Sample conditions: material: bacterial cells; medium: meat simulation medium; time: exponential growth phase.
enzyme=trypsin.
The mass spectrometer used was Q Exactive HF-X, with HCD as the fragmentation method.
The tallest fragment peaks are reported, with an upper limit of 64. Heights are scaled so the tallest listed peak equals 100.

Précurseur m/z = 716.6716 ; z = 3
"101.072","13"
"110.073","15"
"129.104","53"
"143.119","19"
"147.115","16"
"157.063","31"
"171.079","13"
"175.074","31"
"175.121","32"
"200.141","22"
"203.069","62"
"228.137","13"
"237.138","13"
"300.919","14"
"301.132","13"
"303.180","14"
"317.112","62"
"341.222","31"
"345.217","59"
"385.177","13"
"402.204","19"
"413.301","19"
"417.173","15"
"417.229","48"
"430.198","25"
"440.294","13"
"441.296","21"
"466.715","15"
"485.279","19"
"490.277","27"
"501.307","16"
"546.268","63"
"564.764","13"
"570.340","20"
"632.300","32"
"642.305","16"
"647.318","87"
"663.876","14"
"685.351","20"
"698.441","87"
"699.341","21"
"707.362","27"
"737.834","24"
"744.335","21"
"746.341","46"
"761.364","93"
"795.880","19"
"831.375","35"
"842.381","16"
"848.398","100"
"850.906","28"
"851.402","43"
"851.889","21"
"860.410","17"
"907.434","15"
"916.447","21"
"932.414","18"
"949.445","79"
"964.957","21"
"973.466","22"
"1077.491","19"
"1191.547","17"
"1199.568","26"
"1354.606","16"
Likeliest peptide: SDNLQVHYNGATSNTENQR [99%]
Modified residues: none
Mass error: +14.0 ppm
Intensity explained: 65%
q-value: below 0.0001
Measured neutral mass: 2146.993 Da
Ions assigned:
* 101.072 = Imm-Q
* 110.073 = Imm-H
* 175.074 = a2
* 175.121 = y1
* 200.141 = internal NL-CO
* 203.069 = b2
* 228.137 = internal NL
* 237.138 = internal VH
* 301.132 = internal HY
* 303.180 = y2
* 317.112 = b3
* 341.222 = internal LQV
* 402.204 = a4
* 417.229 = y3
* 430.198 = b4
* 466.715 = y8-NH3^2
* 546.268 = y4
* 564.764 = b10^2
* 647.318 = y5
* 737.834 = y13-NH3^2
* 744.335 = y6-NH3
* 746.341 = y13^2
* 761.364 = y6
* 795.880 = y14^2
* 831.375 = y7-NH3
* 848.398 = y7
* 850.906 = y15-H2O^2
* 851.402 = y15-NH3^2
* 907.434 = y16-H2O^2
* 916.447 = y16^2
* 932.414 = y8-NH3
* 949.445 = y8
* 964.957 = y17-NH3^2
* 973.466 = y17^2
* 1191.547 = y11
* 1199.568 = b11
* 1354.606 = y12